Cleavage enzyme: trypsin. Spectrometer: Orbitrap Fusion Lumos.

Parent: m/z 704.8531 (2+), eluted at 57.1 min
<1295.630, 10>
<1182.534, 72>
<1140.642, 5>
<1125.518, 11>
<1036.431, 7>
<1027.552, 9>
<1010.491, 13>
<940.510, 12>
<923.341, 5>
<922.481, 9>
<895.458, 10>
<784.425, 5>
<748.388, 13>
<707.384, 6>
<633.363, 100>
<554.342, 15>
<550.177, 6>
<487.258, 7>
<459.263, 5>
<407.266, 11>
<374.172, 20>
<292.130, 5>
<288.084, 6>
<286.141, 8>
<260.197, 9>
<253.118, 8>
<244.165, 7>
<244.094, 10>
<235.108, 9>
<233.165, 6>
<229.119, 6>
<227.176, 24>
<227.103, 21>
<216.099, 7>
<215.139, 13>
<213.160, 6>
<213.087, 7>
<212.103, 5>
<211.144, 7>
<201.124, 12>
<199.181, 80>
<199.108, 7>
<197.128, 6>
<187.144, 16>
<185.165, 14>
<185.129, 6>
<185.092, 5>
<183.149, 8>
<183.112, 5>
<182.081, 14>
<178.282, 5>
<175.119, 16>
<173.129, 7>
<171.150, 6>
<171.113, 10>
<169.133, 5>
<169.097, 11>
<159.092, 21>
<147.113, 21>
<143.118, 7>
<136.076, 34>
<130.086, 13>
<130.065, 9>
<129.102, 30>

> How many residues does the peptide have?
Residue count: 12.

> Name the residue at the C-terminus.
Lysine [K].

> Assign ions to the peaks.
147.113 y1
260.197 y2
407.266 y3
633.363 y5
748.388 y6
895.458 y7
1010.491 y8
1125.518 y9
1182.534 y10
1295.630 y11
227.176 b2
129.102 y1-H2O
130.086 y1-NH3
199.181 a2
143.118 int. LG-CO
171.113 int. LG
185.092 int. DP-CO
199.108 int. PE-CO
213.087 int. DP
227.103 int. PE
286.141 int. LGN[+0.9840]
288.084 int. GN[+0.9840]N[+0.9840]
374.172 int. PEF
487.258 int. PEFI

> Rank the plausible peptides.
1. LLGN[+0.9840]N[+0.9840]FDPEFIK | 99%

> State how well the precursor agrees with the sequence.
Using the theoretical m/z of 704.8534, one obtains an error of -0.4 ppm.

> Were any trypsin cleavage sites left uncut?
The peptide contains none.

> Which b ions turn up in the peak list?
b2.

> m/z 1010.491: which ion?
The peak at m/z 1010.491 belongs to y8, i.e. the last 8 residues (NFDPEFIK), charge 1+.